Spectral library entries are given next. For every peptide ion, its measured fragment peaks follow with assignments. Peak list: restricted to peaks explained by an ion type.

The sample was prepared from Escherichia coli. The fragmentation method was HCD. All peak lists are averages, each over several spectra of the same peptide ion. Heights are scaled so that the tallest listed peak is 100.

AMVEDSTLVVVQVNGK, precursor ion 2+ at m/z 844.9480
(101.0714,11) = immonium Q
(102.0553,5) = immonium E
(129.1024,26) = y1-H2O
(130.0864,7) = y1-NH3
(147.1128,14) = y1
(175.0901,51) = a2
(185.1650,20) = int(LV-CO)
(197.1284,6) = int(TL-H2O)
(199.1441,13) = int(VV)
(201.1235,15) = int(VE-CO)
(203.0848,100) = b2
(203.1204,8) = int(MV-CO)
(204.1344,16) = y2
(213.1599,13) = int(LV)
(215.1389,6) = int(TL)
(229.1179,22) = int(VE)
(231.1161,6) = int(MV)
(301.1505,10) = y3-NH3
(302.1525,22) = b3
(318.1771,40) = y3
(344.1449,21) = int(VED)
(400.2193,7) = y4-NH3
(417.2458,31) = y4
(431.1939,5) = b4
(528.2824,22) = y5-NH3
(545.3045,32) = y5
(546.2276,8) = b5
(644.3729,44) = y6
(743.4414,46) = y7
(842.5098,42) = y8
(955.5945,18) = y9
(1056.6367,13) = y10
(1143.6716,10) = y11
(1258.7012,13) = y12
(1387.7401,10) = y13
Confidence in the match: 0.99

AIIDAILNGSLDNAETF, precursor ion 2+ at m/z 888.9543
(157.1334,38) = a2
(158.0922,3) = int(NA-CO)
(159.0761,2) = int(DA-CO)
(166.0861,57) = y1
(173.0917,3) = int(AE-CO)
(183.1122,2) = int(SL-H2O)
(185.1283,48) = b2
(186.0872,9) = int(NA)
(187.0710,4) = int(DA)
(201.0869,7) = int(AE)
(201.1234,6) = int(SL)
(203.1019,4) = int(ET-CO)
(213.0867,6) = int(ET-H2O)
(228.1343,3) = int(LN)
(230.0770,7) = int(DN)
(231.0970,5) = int(ET)
(249.1229,14) = y2-H2O
(259.1050,2) = int(NGS)
(267.1336,82) = y2
(298.2119,14) = b3
(315.1300,6) = int(NAE)
(343.1599,4) = int(LDN)
(395.2297,7) = b4-H2O
(396.1802,3) = y3
(456.2818,19) = a5
(484.2761,100) = b5
(569.3671,10) = a6
(579.3501,4) = b6-H2O
(597.3608,44) = b6
(710.4444,10) = b7
(881.5162,4) = b9
Confidence in the match: 0.99

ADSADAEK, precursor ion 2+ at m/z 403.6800
(102.0550,17) = immonium E
(129.1024,45) = y1-H2O
(130.0865,26) = y1-NH3
(147.1130,60) = y1
(159.0766,100) = a2
(173.0923,27) = int(AE-CO)
(175.0720,12) = int(DS-CO)
(187.0715,74) = b2
(201.0873,19) = int(AE)
(203.0666,12) = int(DS)
(256.0931,25) = b3-H2O
(258.1090,11) = int(ADA)
(258.1449,41) = y2-H2O
(276.1554,34) = y2
(316.1143,10) = int(DAE)
(345.1407,19) = b4
(347.1928,46) = y3
(389.1308,15) = int(DSAD)
(462.2199,46) = y4
(533.2574,27) = y5
(620.2892,60) = y6
(717.3070,17) = y7-H2O
(735.3172,29) = y7
Confidence in the match: 0.99